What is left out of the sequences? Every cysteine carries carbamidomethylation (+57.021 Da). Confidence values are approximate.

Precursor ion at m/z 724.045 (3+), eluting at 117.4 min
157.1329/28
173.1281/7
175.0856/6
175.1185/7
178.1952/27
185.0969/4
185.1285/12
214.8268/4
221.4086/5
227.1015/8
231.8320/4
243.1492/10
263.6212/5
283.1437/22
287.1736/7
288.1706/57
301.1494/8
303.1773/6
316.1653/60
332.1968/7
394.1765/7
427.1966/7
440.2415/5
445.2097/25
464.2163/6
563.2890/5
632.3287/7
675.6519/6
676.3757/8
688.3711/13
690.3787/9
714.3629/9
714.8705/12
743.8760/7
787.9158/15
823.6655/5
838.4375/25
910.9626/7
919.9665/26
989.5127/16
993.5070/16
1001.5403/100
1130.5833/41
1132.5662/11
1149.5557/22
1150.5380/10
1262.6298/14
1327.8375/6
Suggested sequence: ALFYTAQIICGLEHLHQR - very high
Mods: only the fixed ones; Chemical formula: C98H152N28O26S; Intensity explained: 32%; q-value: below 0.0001; From protein: Rhodopsin kinase GRK1 (GRK1, Q15835); Position in protein: 294-311; Taxon: Homo sapiens; Precursor neutral mass: 2169.113 Da; Order not fixed by the main ion series: A1-L2, A6-Q7, C10-E13, H14-L15
Annotation:
157.1329/28 = a2
173.1281/7 = n/a
175.0856/6 = n/a
175.1185/7 = y1
178.1952/27 = n/a
185.0969/4 = n/a
185.1285/12 = b2
214.8268/4 = n/a
221.4086/5 = n/a
227.1015/8 = n/a
231.8320/4 = n/a
243.1492/10 = n/a
263.6212/5 = n/a
283.1437/22 = n/a
287.1736/7 = n/a
288.1706/57 = n/a
301.1494/8 = internal-TAQ
303.1773/6 = y2
316.1653/60 = n/a
332.1968/7 = b3
394.1765/7 = n/a
427.1966/7 = n/a
440.2415/5 = y3
445.2097/25 = n/a
464.2163/6 = internal-YTAQ
563.2890/5 = n/a
632.3287/7 = n/a
675.6519/6 = n/a
676.3757/8 = n/a
688.3711/13 = y11²⁺
690.3787/9 = y5
714.3629/9 = n/a
714.8705/12 = n/a
743.8760/7 = y12-NH3²⁺
787.9158/15 = y13²⁺
823.6655/5 = n/a
838.4375/25 = y14²⁺
910.9626/7 = y15-H2O²⁺
919.9665/26 = y15²⁺
989.5127/16 = n/a
993.5070/16 = y16²⁺
1001.5403/100 = n/a
1130.5833/41 = n/a
1132.5662/11 = n/a
1149.5557/22 = y9
1150.5380/10 = n/a
1262.6298/14 = y10
1327.8375/6 = n/a

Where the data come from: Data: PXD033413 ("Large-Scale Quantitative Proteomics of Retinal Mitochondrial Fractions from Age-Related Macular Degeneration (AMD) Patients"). Material from Homo sapiens was analysed. Experimental condition: material: retinal pigment epithelium, organelle-enriched fraction; clinical group: early AMD (Minnesota Grading System stage 2). Peptides were produced with trypsin as the protease. Instrument for these spectra: Orbitrap Fusion Lumos.